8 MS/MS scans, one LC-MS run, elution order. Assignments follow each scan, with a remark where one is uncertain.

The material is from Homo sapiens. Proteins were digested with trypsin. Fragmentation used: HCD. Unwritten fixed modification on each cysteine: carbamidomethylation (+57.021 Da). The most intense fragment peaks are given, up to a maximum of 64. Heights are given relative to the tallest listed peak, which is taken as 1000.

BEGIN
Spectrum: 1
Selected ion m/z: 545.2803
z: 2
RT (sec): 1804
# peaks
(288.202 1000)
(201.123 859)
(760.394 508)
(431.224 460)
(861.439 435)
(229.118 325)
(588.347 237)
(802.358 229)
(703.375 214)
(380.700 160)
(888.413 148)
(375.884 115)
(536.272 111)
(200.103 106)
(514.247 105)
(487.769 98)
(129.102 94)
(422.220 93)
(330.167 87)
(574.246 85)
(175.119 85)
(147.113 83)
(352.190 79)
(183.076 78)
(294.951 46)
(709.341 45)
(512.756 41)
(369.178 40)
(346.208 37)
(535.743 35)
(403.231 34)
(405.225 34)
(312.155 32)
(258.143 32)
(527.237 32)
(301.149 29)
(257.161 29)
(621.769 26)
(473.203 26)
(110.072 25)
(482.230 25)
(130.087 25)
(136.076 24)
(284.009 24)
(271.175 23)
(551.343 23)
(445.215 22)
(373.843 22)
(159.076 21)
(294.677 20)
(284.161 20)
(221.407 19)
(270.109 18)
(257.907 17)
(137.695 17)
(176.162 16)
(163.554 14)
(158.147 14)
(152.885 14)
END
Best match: DLTGN[Deamidated]GKDLR
Assignment confidence: 0.99
Protein: MHC class I polypeptide-related sequence A (MICA, Q29983)
Residues the ladder does not order: G6-K7
Peak annotations:
288.202: y2+
201.123: a2+
760.394: y7+
431.224: y8++
861.439: y8+
229.118: b2+
588.347: y5+
802.358: b8+
703.375: y6+
380.700: y7++
536.272: precursor-H2O++
487.769: y9++
422.220: y8-H2O++
330.167: b3+
175.119: y1+
352.190: y6++
369.178: b4-H2O+
403.231: y3+
312.155: b3-H2O+
301.149: int(N[Deamidated]GK)
271.175: y2-NH3+
159.076: int(TG)
294.677: y5++

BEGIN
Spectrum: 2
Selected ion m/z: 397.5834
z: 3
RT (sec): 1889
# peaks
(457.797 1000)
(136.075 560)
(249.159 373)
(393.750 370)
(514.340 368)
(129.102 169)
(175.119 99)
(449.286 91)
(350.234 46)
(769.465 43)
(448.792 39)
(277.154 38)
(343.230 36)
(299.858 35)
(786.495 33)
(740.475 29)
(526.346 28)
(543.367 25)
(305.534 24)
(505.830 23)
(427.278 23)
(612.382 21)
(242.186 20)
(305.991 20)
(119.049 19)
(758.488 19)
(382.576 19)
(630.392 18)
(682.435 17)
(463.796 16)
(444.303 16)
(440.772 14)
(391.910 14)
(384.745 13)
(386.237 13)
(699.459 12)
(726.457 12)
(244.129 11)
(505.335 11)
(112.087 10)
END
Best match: YLKSGVVLRR
Assignment confidence: 0.99
Protein: MHC class I polypeptide-related sequence A (MICA, Q29983)
Residues the ladder does not order: G5-V6, L8-R9
Peak annotations:
457.797: y8++
136.075: immonium Y
249.159: a2+
393.750: y7++
514.340: y9++
175.119: y1+
449.286: y8-NH3++
350.234: y6++
769.465: y7-NH3+
448.792: y8-H2O++
277.154: b2+
343.230: y9+++
786.495: y7+
526.346: y4-NH3+
543.367: y4+
305.534: y8+++
505.830: y9-NH3++
427.278: y3-NH3+
242.186: int(LK)
682.435: y6-NH3+
444.303: y3+
391.910: precursor-NH3+++
384.745: y7-H2O++
386.237: int(LKSG)
699.459: y6+
244.129: int(SGV)
505.335: y9-H2O++
112.087: immonium R-NH3

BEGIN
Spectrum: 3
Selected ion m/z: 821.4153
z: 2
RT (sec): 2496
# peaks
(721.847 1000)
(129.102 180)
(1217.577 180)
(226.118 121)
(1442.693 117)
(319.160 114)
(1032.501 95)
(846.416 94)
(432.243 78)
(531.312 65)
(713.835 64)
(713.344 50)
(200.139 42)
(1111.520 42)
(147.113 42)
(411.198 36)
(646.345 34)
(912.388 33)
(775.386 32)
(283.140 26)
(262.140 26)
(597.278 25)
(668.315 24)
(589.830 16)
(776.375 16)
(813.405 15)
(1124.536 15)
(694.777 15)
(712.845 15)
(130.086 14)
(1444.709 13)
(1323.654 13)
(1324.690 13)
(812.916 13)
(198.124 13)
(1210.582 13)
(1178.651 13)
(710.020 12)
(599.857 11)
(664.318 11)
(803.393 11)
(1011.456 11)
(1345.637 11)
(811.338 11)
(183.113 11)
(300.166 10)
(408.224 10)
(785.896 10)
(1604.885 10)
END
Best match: AKPQGQWAEDVLGN[Deamidated]K
Assignment confidence: 0.99
Protein: MHC class I polypeptide-related sequence A (MICA, Q29983)
Residues the ladder does not order: G5-Q6
Peak annotations:
721.847: y13++
129.102: y1-H2O+
1217.577: y11+
226.118: int(PQ)
1442.693: y13+
319.160: y3+
1032.501: y9+
846.416: y8+
432.243: y4+
531.312: y5+
713.344: y13-NH3++
200.139: b2+
1111.520: b10+
147.113: y1+
411.198: int(PQGQ)
646.345: y6+
775.386: y7+
283.140: int(PQG)
262.140: y2+
597.278: b11-NH3++
668.315: int(PQGQWA)
712.845: y13-H2O++
130.086: y1-NH3+
1323.654: b12+
198.124: int(PQ-CO)
1210.582: b11+
664.318: y12-H2O++
1345.637: y12+
183.113: b2-NH3+
408.224: b4-NH3+
785.896: y14++

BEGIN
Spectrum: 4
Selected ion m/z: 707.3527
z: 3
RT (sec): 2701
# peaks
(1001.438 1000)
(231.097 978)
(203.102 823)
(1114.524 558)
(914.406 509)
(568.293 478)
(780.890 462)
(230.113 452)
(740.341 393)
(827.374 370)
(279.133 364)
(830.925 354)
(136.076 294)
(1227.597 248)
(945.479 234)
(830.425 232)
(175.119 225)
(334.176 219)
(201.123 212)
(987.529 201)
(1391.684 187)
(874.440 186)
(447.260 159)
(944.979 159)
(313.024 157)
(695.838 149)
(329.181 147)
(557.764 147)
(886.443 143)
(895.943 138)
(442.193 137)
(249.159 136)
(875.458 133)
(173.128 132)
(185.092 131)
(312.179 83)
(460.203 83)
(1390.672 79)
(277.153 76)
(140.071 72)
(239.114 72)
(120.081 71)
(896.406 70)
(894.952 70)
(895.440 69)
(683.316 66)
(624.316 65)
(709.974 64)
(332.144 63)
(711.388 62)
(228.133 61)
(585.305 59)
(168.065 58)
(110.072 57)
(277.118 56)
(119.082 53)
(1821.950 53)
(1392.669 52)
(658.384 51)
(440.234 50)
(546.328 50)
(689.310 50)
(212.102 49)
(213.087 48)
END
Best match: TETQVGIYILSSSGDGAQHR selected as M+1
Assignment confidence: 0.90
Protein: Serine protease 23 (PRSS23, O95084)
Residues the ladder does not order: T1-E2, G6-I7, G16-A17
Peak annotations:
1001.438: y10+
231.097: b2+
203.102: a2+
1114.524: y11+
914.406: y9+
568.293: y5+
780.890: y15++
230.113: int(TQ)
740.341: y7+
827.374: y8+
830.925: y16++ M+1
136.076: immonium Y
1227.597: y12+
945.479: y18++ M+1
830.425: y16++
175.119: y1+
334.176: int(GIY)
201.123: int(LS)
1391.684: y13+ M+1
447.260: int(GIYI)
944.979: y18++
695.838: y13++
329.181: int(TQV)
557.764: y11++
442.193: b4-H2O+
249.159: int(IY-CO)
173.128: int(LS-CO)
312.179: y2+
460.203: b4+
1390.672: y13+
277.153: int(IY)
683.316: y6+
332.144: b3+
228.133: int(QV)
110.072: immonium H
440.234: y3+
212.102: int(TQ-H2O)
213.087: b2-H2O+

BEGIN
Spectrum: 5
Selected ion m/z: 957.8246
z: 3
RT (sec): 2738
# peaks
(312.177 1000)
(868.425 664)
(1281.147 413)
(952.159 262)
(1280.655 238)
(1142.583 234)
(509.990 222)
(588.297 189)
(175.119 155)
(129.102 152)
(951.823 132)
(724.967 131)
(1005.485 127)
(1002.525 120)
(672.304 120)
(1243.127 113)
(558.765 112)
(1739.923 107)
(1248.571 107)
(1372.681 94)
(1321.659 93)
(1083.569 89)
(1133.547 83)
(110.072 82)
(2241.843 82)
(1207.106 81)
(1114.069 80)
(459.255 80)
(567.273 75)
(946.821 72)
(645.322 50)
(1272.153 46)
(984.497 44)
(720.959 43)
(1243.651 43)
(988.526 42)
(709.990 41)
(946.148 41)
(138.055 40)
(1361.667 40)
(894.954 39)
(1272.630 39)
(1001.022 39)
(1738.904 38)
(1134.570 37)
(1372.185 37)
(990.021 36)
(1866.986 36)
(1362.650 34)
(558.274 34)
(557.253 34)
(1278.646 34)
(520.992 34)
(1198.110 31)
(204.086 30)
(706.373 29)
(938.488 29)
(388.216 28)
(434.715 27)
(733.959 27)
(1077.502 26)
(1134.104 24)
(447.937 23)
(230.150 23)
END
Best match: KTSAAEGPELVSLQVLDQHPVGTSDHR
Assignment confidence: 0.99
Protein: MHC class I polypeptide-related sequence A (MICA, Q29983)
Residues the ladder does not order: S3-A4, P8-E9, S12-Q14, P20-V21, G22-D25
Peak annotations:
312.177: y2+
868.425: y8+
1281.147: b25++ M+1
952.159: precursor-NH3+++
1280.655: b25++
1142.583: y21++
588.297: b6+
175.119: y1+
951.823: precursor-H2O+++
1005.485: y9+
1002.525: b19++
672.304: y6+
558.765: y10-NH3++
1248.571: y11+
1372.681: y26++ M+1
1321.659: y25++
1083.569: b11+
1133.547: y10+
110.072: immonium H
1207.106: y22++
1114.069: y20++
459.255: b5+
567.273: y10++
645.322: b7+
984.497: b10+
1361.667: y12+
894.954: y16++
1001.022: y18++
1738.904: b17+
1372.185: y26++
1866.986: b18+
558.274: y10-H2O++
557.253: int(PVGTSD)
1198.110: y22-H2O++
706.373: b14++
388.216: b4+
434.715: y8++
230.150: b2+

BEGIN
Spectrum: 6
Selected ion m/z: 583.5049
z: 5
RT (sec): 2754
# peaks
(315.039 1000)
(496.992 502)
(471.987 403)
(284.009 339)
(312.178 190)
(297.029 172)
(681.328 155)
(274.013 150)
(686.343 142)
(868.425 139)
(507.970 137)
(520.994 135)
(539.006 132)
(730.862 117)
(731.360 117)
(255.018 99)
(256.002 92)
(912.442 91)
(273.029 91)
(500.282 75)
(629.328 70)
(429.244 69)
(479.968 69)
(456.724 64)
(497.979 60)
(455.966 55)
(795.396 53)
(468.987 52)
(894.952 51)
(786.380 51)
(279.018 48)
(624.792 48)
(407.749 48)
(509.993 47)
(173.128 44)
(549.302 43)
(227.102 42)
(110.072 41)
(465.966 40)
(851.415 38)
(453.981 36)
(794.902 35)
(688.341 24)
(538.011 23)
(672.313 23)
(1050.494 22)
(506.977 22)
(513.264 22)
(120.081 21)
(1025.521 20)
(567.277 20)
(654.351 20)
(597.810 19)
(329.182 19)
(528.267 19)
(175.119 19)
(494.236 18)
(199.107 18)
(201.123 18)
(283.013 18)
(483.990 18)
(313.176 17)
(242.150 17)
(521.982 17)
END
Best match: [Acetyl]-KTSAAEGPELVSLQVLDQHPVGTSDHR
Assignment confidence: 0.85
Alternatives: something else [0.15]
Protein: MHC class I polypeptide-related sequence A (MICA, Q29983)
Residues the ladder does not order: K1-V11, S12-L13, Q18-H19, P20-V21, G22-D25
Peak annotations:
312.178: y2+
681.328: y12++
868.425: y8+
730.862: y13++
731.360: y13++ M+1
894.952: y16++
786.380: y14-NH3++
624.792: y11++
110.072: immonium H
851.415: y8-NH3+
794.902: y14++
672.313: y6+
567.277: y10++
654.351: b13-H2O++
597.810: b12-H2O++
175.119: y1+
494.236: y9-H2O++

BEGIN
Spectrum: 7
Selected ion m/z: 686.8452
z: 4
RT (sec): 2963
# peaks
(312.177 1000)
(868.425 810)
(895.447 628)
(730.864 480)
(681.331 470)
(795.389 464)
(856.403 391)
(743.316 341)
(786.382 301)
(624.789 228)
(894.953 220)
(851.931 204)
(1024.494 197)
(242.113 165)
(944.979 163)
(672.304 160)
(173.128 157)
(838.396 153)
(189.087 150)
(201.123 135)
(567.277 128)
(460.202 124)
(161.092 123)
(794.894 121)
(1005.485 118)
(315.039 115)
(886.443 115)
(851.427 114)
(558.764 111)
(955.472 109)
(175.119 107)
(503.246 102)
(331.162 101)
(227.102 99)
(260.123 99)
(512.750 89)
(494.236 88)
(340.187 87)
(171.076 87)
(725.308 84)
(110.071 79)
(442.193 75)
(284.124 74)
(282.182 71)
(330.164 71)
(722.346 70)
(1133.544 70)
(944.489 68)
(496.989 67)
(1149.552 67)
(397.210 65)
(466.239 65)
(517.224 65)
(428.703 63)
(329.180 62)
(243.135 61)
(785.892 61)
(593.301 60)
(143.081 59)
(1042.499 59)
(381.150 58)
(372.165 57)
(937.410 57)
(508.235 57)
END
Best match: TSAAEGPELVSLQVLDQHPVGTSDHR selected as M+1
Assignment confidence: 0.75
Alternatives: TSAAEGPELVSLQ[Deamidated]VLDQHPVGTSDHR [0.15]
Protein: MHC class I polypeptide-related sequence A (MICA, Q29983)
Peak annotations for the leading candidate:
312.177: y2+
868.425: y8+
895.447: y16++ M+1
730.864: y13++
681.331: y12++
795.389: y14++ M+1
856.403: b9+
743.316: b8+
786.382: y14-NH3++
624.789: y11++
894.953: y16++
851.931: y15++ M+1
1024.494: b11-H2O+
242.113: b3-H2O+
672.304: y6+
173.128: int(SL-CO)
838.396: b9-H2O+
189.087: b2+
201.123: int(SL)
567.277: y10++
460.202: b5+
161.092: a2+
794.894: y14++
1005.485: y9+
886.443: y16-NH3++
851.427: y15++
558.764: y10-NH3++
955.472: b10+
175.119: y1+
503.246: y9++
331.162: b4+
227.102: int(PE)
260.123: b3+
494.236: y9-H2O++
340.187: int(PEL)
171.076: b2-H2O+
725.308: b8-H2O+
110.071: immonium H
442.193: b5-H2O+
284.124: int(EGP)
722.346: y13-NH3++
1133.544: y10+
944.489: y17++
397.210: int(GPEL)
517.224: b6+
329.180: int(SLQ)
243.135: int(EL)
785.892: y14-H2O++
143.081: int(AA)
1042.499: b11+
381.150: int(DQH)

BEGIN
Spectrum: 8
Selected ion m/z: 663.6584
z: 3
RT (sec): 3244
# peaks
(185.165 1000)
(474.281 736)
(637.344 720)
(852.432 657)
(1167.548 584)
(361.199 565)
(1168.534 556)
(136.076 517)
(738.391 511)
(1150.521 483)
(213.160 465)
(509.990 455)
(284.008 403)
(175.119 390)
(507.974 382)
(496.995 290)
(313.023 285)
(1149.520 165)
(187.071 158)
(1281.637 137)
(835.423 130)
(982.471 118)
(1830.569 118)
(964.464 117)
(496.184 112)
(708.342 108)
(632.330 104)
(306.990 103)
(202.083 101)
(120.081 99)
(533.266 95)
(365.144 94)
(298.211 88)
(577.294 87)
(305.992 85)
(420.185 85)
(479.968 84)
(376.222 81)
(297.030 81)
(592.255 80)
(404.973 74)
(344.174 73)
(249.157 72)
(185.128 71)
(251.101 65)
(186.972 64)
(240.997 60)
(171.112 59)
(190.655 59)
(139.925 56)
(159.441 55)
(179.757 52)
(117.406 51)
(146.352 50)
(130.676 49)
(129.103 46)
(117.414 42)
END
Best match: VLYSNMLGEENTYLWR selected as M+1
Assignment confidence: 0.90
Protein: Solute carrier family 25 member 3 (SLC25A3, Q00325)
Residues the ladder does not order: V1-L2, S4-N5, G8-E10
Peak annotations:
185.165: a2+
474.281: y3+
637.344: y4+
852.432: y6+
1167.548: y9+
361.199: y2+
136.076: immonium Y
738.391: y5+
1150.521: y9-NH3+
213.160: b2+
175.119: y1+
1149.520: y9-H2O+
187.071: int(GE)
496.184: int(YSNM)
708.342: b6+
202.083: int(SN)
365.144: int(YSN)
577.294: b5+
376.222: b3+
344.174: y2-NH3+
251.101: int(YS)
171.112: int(LG)